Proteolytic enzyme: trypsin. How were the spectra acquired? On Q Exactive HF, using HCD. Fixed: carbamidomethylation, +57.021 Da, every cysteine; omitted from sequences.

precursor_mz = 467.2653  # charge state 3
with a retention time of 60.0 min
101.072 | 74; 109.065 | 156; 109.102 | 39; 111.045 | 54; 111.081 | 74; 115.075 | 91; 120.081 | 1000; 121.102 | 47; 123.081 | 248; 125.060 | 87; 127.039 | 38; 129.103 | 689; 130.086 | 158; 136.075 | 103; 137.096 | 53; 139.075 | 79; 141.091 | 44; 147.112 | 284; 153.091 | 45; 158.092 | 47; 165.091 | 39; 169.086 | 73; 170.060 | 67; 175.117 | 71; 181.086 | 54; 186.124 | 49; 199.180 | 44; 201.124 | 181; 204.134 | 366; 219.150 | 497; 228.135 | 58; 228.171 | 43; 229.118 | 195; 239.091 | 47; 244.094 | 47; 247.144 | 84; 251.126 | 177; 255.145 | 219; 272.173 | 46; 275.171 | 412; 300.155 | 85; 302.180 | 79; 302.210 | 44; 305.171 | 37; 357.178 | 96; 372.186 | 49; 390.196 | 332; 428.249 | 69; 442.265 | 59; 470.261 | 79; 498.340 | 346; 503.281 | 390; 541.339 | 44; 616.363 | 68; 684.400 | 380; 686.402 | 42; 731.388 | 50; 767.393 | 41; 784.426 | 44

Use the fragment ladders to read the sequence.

Precursor: m/z 467.2653; charge: 3+; neutral mass: 1398.774 Da.

Series: y; read from: C-terminus; start: water plus a proton (19.018):
y1 147.112: +128.094 = K
y2 204.134: +57.022 = G
y3 275.171: +71.037 = A
y4 390.196: +115.025 = D
y5 503.281: +113.085 = L/I
y6 616.363: +113.082 = L/I
y7 731.388: +115.025 = D
Last y ion to MH+: 668.39 = a gap of unknown composition

b ions read from the N-terminal end; the starting point is a proton (1.007):
b2 228.171: +227.164 = a gap that fits K + V (order open)
b4 428.249: +200.078 = a gap that fits A + E (order open)
b5 541.339: +113.090 = L/I
b7 784.426: +243.087 = a gap that fits D + Q, or E + N, or G + W (order open)

The complement of y 731.388 lies 128.06 from b 541.339: Q

From these steps alone: <227.164><200.078>LQDLLDAGK. L = Leu or Ile.

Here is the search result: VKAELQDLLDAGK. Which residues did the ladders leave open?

227.164 = VK (calculated 227.163)
200.078 = AE (calculated 200.080)
The peptide's calculated mass is 1398.772 Da.

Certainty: 99%
What each peak is:
101.072 → Imm-Q
129.103 → y1-H2O
130.086 → y1-NH3
147.112 → y1
186.124 → y2-H2O
204.134 → y2
228.171 → b2
244.094 → int DAG
275.171 → y3
300.155 → int LDA
357.178 → int LQD
372.186 → y4-H2O
390.196 → y4
428.249 → b4
442.265 → int KAEL
470.261 → int LQDL
503.281 → y5
541.339 → b5
616.363 → y6
731.388 → y7
767.393 → b7-NH3
784.426 → b7